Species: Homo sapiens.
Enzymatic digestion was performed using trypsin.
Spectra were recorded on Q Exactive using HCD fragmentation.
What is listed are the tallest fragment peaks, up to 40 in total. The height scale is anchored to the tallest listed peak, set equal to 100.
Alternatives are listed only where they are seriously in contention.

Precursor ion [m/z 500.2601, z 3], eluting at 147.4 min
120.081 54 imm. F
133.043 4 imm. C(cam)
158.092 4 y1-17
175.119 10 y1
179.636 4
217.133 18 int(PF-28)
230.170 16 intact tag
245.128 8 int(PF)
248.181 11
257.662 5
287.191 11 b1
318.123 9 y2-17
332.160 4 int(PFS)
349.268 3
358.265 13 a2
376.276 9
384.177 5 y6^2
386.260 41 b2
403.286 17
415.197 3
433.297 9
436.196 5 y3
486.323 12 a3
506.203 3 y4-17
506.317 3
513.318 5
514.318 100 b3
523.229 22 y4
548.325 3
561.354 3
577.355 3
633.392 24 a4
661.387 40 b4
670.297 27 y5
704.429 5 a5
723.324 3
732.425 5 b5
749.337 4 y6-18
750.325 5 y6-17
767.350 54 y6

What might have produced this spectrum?
(+229.16)-GVQFAPFSTC(+57.02)R, probability 99%

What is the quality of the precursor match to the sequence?
Against the calculated m/z of 500.2607, the error is -1.1 ppm.